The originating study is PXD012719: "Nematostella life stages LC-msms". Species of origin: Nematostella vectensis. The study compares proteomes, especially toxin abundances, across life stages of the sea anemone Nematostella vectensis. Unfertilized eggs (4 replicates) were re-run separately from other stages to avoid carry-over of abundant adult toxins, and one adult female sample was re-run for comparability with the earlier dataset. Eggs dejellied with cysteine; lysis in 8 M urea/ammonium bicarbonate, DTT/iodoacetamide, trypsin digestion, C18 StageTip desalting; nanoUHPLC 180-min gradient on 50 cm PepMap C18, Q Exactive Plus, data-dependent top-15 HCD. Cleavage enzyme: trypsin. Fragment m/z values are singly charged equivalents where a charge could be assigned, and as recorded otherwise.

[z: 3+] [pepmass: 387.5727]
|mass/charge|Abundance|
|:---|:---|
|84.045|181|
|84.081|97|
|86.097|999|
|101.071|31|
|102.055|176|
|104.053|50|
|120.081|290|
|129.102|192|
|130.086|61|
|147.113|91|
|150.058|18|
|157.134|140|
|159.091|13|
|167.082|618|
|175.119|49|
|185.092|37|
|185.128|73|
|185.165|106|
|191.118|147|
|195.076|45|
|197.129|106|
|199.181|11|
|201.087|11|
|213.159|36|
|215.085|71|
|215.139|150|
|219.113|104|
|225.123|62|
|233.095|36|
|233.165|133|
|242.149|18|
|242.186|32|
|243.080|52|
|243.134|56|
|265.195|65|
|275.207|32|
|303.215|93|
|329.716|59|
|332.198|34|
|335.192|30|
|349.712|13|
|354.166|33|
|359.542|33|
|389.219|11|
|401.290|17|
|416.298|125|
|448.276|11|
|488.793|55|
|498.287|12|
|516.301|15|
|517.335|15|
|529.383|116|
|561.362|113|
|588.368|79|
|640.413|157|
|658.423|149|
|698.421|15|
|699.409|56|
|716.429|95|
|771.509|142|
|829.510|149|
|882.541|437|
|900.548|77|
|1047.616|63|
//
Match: IAFLQAELKK (confidence 99%)
Error: -0.2 ppm
From protein: Uncharacterized protein (NEMVEDRAFT_v1g63023, A7RM94)
Organism: Nematostella vectensis
Neutral mass: 1159.696 Da
Stretches of unproven order: E7-L8
Fragment matches: y1 = 147.113, y2 = 275.207, y4 = 517.335, y5 = 588.368, y6 = 716.429, y7 = 829.510, y8^2 = 488.793, y9 = 1047.616, b2 = 185.128, b3 = 332.198, y1-18 = 129.102, y1-17 = 130.086, y6-18 = 698.421, y6-17 = 699.409, y6-18^2 = 349.712, a2 = 157.134, int(FLQ) = 389.219, Imm-E-18 = 84.045, Imm-K-17 = 84.081, Imm-L/I = 86.097, Imm-Q = 101.071, Imm-E = 102.055, Imm-F = 120.081